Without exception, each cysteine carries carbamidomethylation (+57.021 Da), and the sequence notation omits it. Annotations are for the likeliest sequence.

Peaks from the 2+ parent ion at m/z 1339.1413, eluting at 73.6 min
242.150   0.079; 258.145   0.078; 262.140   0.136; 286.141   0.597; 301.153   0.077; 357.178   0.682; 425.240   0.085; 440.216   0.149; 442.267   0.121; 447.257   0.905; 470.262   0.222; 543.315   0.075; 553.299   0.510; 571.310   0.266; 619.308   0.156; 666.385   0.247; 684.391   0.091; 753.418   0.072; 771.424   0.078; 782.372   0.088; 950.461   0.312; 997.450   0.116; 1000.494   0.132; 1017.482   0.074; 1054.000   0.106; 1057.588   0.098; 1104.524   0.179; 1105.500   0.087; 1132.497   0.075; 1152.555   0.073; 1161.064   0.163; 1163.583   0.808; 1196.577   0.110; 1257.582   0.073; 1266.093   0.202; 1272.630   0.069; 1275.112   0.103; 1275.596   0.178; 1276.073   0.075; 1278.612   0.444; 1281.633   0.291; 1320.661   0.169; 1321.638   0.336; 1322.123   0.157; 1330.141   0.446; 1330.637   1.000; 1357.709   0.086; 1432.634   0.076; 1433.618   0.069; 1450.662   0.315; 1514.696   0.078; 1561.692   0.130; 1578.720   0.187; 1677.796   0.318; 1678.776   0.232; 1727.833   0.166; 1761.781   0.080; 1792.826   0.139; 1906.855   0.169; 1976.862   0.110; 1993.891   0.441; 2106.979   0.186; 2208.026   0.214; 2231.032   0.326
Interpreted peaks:
  262.14 y2+ +DK
  447.26 y4+ +GK
  619.31 y6+ +GD
  782.37 y7+ +Y
  950.46 y9+ +PA
  1163.58 y11+ +GR
  1278.61 y12+ +D
  1450.66 y14+ +GD
  1578.72 y15+ +Q
  1677.80 y16+ +V
  1792.83 y17+ +D
  1906.86 y18+ +N
  1993.89 y19+ +S
  997.45 y19++
  2106.98 y20+ +L
  1054.00 y20++
  2208.03 y21+ +T
  1104.52 y21++
  1161.06 y22++ +L
  1196.58 y23++ +A
  1281.63 y25++ +GL
  286.14 b3+ +DGL
  357.18 b4+ +A
  470.26 b5+ +L
  571.31 b6+ +T
  684.39 b7+ +L
  771.42 b8+ +S
  1000.49 b10+ +ND
  1514.70 b15+
  1727.83 b17+ +GR
  2231.03 b22+
  1266.09 b25++ +GKD
  1561.69 y15-NH3+
  1976.86 y19-NH3+
  1152.56 y22-NH3++
  1272.63 y25-H2O++
  553.30 b6-H2O+
  666.39 b7-H2O+
  753.42 b8-H2O+
  1257.58 b25-NH3++
  258.15 a3+
  442.27 a5+
  543.32 a6+
  1330.14 precursor-H2O++
  1330.64 precursor-NH3++
  242.15 int(GLA)
  301.15 int(DGK)
Top hit: DGLALTLSNDVQGDDGRPAYGDGKDK
Confidence: 99%
Modified residues: none
Molecular formula: C111H177N33O44
Calculated mass: 2676.2627 Da
Precursor mass error: +2.0 ppm
Share of listed intensity explained: 85%
Bonds covered: 19 of 25
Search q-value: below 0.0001
Measured neutral mass: 2676.268 Da
Order taken from the database: G2-L3, G13-D14, G16-R17, P18-A19, G21-D22, G23-K24

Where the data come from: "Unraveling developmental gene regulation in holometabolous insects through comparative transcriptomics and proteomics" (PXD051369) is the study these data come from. Species of origin: Bombyx mori. The sample: material: whole animal; time: pupa, day 3 post-pupation; stage: pupa. Protease used: trypsin. Acquired on Orbitrap Exploris 480 with HCD.